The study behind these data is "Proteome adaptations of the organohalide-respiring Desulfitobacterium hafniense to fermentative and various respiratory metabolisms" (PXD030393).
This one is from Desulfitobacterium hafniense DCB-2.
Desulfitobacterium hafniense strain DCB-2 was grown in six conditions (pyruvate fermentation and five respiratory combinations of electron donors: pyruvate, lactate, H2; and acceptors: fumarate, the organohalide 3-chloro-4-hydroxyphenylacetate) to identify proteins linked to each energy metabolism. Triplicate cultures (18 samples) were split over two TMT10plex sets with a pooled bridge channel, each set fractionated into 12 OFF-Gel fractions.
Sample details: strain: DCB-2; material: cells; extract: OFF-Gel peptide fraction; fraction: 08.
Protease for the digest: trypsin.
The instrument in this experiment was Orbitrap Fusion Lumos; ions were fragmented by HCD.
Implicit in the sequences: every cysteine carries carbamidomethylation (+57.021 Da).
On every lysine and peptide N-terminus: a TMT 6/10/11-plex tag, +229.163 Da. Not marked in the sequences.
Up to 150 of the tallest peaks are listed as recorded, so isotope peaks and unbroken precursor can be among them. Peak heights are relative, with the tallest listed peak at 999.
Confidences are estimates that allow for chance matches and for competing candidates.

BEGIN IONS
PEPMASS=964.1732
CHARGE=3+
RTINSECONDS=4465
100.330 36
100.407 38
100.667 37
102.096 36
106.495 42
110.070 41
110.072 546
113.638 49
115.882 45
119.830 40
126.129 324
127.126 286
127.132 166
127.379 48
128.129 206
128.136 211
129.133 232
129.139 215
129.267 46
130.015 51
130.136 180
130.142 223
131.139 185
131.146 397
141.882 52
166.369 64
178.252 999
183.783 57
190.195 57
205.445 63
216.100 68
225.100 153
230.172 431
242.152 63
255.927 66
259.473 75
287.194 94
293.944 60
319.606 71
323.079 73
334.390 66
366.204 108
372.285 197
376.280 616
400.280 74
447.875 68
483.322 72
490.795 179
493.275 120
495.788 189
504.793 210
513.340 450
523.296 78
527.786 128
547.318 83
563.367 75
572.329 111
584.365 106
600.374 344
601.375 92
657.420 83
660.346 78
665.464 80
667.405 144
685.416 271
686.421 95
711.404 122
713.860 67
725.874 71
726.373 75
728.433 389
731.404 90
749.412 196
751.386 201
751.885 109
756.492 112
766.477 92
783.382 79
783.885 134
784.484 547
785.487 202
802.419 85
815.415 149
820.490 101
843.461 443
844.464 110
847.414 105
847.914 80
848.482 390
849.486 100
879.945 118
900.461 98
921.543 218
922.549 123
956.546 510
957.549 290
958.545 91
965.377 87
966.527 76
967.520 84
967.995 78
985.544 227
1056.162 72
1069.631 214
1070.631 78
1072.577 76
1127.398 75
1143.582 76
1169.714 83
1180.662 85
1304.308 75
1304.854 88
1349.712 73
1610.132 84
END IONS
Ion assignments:
376.28  y1
513.34  y2
600.37  y3
728.43  y4
843.46  y5
956.55  y6
1069.63  y7
287.19  b1
400.28  b2
547.32  b3
749.41  b5
848.48  b6
985.54  b7
493.28  b7²⁺
1072.58  b8
725.87  b11²⁺
783.38  b12²⁺
847.41  b13²⁺
968.00  b15²⁺
711.40  y4-NH3
1180.66  y8-NH3
483.32  b3-CH4SO
584.37  b4-CH4SO
685.42  b5-CH4SO
731.40  b5-H2O
784.48  b6-CH4SO
921.54  b7-CH4SO
527.79  b8-H2O²⁺
372.29  a2
820.49  a6
957.55  a7
216.10  int TN
225.10  int HS
242.15  int QI
110.07  H immonium
230.17  whole tag
126.13  reporter
127.13  reporter
127.13  reporter
128.13  reporter
128.14  reporter
129.13  reporter
129.14  reporter
130.14  reporter
130.14  reporter
131.14  reporter
131.15  reporter
601.38  y3 isotope
686.42  b5-CH4SO isotope
726.37  b11²⁺ isotope
783.89  b12²⁺ isotope
785.49  b6-CH4SO isotope
844.46  y5 isotope
847.91  b13²⁺ isotope
849.49  b6 isotope
922.55  b7-CH4SO isotope
958.55  a7 isotope
1070.63  y7 isotope
Best hit: GLM[Oxidation]TTVHSYTNDQQILDQSHK 99%
PTMs: oxidation on M3
Explained intensity: 68%
Taxon: Desulfitobacterium hafniense
Observed mass: 2889.498 Da